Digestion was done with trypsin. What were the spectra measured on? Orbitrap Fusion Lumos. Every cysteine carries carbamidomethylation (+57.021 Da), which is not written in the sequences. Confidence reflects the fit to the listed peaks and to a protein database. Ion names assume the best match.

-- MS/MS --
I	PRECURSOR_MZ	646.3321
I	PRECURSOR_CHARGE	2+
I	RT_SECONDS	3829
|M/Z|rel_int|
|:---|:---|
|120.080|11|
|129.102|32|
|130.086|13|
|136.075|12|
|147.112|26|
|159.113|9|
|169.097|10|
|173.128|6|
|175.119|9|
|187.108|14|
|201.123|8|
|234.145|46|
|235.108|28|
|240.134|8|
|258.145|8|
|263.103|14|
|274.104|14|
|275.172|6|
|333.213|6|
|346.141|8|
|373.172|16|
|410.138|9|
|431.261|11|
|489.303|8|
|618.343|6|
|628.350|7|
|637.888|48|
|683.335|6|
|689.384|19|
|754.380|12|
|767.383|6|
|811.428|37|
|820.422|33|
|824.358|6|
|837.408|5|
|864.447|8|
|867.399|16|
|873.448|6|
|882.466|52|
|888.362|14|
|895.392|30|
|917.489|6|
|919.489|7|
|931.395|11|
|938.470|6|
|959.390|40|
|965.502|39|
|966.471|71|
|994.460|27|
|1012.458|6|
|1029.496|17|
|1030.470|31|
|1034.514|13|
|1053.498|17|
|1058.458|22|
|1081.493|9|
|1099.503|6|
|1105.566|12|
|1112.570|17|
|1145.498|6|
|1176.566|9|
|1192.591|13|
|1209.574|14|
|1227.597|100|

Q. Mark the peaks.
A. {"147.112": "y1 +K", "275.172": "y2 +Q", "489.303": "y4 +TL", "618.343": "y5 +E", "689.384": "y6 +A", "820.422": "y7 +M", "919.489": "y8 +V", "1034.514": "y9 +D", "1105.566": "y10 +A", "1192.591": "y11 +S", "187.108": "b2 +VS", "258.145": "b3 +A", "373.172": "b4 +D", "129.102": "y1-18", "130.086": "y1-17", "169.097": "b2-18", "240.134": "b3-18", "159.113": "a2"}

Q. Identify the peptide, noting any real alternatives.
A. VSADVMAETLQK
Match confidence: 99%

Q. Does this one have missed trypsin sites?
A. Zero.

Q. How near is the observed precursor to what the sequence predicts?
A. The computed m/z is 646.3318; the error is therefore +0.5 ppm.

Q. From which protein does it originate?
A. Lysozyme (g.20170, A0A1B6FAE1, Cuerna arida), residues 109 to 120; the same sequence is also encoded elsewhere (other genes: 1).